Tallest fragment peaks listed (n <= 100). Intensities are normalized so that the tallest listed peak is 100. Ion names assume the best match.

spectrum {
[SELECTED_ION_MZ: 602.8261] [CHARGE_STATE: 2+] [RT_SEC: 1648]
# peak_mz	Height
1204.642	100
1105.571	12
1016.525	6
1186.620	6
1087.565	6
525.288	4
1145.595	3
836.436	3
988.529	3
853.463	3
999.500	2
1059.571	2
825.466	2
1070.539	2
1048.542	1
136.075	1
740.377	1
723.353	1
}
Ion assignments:
| m/z | ion |
|---|---|
| 1048.54 | y9 |
| 525.29 | b4 |
| 740.38 | b6 +SQ |
| 853.46 | b7 +L |
| 1016.53 | b8 +Y |
| 1087.57 | b9 +A |
| 723.35 | b6-NH3 |
| 836.44 | b7-NH3 |
| 999.50 | b8-NH3 |
| 1070.54 | b9-NH3 |
| 825.47 | a7 |
| 988.53 | a8 |
| 1059.57 | a9 |
| 1204.64 | precursor |
| 136.08 | immonium Y |
Best candidate: RPRDSQLYAV [high, 99%]
Modifications: none | Intensity explained: 87% | Bond coverage: 6 of 9 | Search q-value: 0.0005 | From protein: Small ribosomal subunit protein mS34 (MRPS34, P82930) | Residues: 27-36 | Taxon: Homo sapiens | Residues the ladder does not order: P2-D4, S5-Q6

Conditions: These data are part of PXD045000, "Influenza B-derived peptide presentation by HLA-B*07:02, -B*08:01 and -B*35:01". Species: Homo sapiens. Experimental condition: strain: C1R.B*07:02; material: B-lymphoblastoid cells; genotype: transfected with HLA-B*07:02; treatment: uninfected; extract: HLA class I peptides immunopurified with W6/32 antibody; fraction: pool 3. Digestion enzyme: none used. Mass spectrometer used: Q Exactive.